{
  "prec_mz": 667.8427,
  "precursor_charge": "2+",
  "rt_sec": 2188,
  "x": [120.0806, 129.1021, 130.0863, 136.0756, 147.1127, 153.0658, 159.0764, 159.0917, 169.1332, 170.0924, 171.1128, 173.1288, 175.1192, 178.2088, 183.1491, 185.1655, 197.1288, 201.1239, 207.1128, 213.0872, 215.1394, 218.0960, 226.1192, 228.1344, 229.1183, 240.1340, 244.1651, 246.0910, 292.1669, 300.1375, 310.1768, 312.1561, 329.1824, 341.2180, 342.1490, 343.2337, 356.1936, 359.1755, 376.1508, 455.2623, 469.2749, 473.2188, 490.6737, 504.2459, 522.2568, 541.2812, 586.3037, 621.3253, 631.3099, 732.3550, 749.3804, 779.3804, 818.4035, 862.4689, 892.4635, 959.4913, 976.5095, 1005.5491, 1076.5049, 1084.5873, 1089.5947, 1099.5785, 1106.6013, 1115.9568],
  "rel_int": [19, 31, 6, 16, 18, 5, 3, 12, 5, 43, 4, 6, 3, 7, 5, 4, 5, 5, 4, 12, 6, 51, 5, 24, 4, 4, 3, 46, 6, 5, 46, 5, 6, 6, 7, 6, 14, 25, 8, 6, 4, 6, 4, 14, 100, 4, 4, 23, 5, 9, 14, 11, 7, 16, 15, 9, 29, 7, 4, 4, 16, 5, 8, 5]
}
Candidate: NMINLQVPDYK (0.99)
Modifications: none; Chemical formula: C59H95N15O18S; Precursor error: +0.6 ppm; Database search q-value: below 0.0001; Source protein: YD repeat protein (Fjoh_0606, A5FMC0); Protein positions: 1975-1985; Species: Flavobacterium johnsoniae
Fragment assignments: {"y1 +K": 147.1127, "y2 +Y": 310.1768, "y4 +PD": 522.2568, "y5 +V": 621.3253, "y6 +Q": 749.3804, "y7 +L": 862.4689, "y8 +N": 976.5095, "y9 +I": 1089.5947, "b2 +NM": 246.0910, "b3 +I": 359.1755, "b4 +N": 473.2188, "b5 +L": 586.3037, "y1-H2O": 129.1021, "y1-NH3": 130.0863, "y2-H2O": 292.1669, "y4-H2O": 504.2459, "y6-NH3": 732.3550, "y8-NH3": 959.4913, "b3-NH3": 342.1490, "a2": 218.0960, "int VP-CO": 169.1332, "int VP": 197.1288, "int PD": 213.0872, "int IN": 228.1344, "int VPD": 312.1561, "int INL": 341.2180, "int NLQ": 356.1936, "int PDY": 376.1508, "int NLQV": 455.2623, "int INLQ": 469.2749, "Imm-Y": 136.0756}

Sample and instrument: The sample originates from Flavobacterium johnsoniae UW101. Sample details: strain: UW101; extract: SDS-PAGE gel bands, trypsin digest. Enzymatic digestion was performed using trypsin. The spectra were recorded on Orbitrap Fusion Lumos.